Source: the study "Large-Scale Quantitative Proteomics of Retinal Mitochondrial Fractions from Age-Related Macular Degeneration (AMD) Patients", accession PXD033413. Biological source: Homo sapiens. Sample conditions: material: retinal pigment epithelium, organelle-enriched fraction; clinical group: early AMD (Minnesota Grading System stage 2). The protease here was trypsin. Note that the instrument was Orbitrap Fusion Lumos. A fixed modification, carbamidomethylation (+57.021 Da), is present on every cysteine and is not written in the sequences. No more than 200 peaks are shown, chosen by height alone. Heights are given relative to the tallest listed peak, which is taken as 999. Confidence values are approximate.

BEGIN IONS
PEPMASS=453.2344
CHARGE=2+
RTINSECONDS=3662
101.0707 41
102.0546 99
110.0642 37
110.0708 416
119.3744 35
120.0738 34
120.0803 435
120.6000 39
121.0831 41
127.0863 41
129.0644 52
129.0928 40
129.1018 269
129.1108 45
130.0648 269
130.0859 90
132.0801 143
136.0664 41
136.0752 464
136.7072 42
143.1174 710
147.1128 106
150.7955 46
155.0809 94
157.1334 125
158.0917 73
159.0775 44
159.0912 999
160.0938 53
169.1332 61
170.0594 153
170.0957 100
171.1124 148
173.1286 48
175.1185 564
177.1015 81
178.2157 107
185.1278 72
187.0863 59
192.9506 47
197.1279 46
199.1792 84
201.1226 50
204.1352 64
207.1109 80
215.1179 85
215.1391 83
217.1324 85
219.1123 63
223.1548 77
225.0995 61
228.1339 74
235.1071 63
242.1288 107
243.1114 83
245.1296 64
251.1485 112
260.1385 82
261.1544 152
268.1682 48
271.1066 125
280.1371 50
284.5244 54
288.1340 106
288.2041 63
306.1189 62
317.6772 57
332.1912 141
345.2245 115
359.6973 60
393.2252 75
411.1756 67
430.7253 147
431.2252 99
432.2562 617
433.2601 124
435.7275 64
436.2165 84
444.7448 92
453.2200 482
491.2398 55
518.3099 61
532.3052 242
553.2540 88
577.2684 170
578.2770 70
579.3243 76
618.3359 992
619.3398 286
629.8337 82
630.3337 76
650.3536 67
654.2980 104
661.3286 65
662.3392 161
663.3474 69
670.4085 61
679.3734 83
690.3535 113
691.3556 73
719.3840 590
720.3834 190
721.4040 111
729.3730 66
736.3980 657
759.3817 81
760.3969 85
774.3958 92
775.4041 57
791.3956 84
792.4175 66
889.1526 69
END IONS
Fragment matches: 175.1185 (y1+) | 345.2245 (y3+) | 432.2562 (y4+) | 618.3359 (y5+) | 719.3840 (y6+) | 288.1340 (b2+) | 158.0917 (y1-NH3+) | 260.1385 (a2+) | 159.0912 (immonium W) | 160.0938 (immonium W M+1) | 433.2601 (y4+ M+1) | 619.3398 (y5+ M+1) | 720.3834 (y6+ M+1)
Leading candidate: WTWSAVR
Confidence in the match: 0.99
Runners-up: -
Modifications: none | Calculated mass: 904.4555 Da | Error: -1.4 ppm | Matched intensity: 30% | Backbone bonds with an ion: 5 of 6 | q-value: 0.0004 | Measured neutral mass: 904.454 Da | Order not shown by the fragments: A5-V6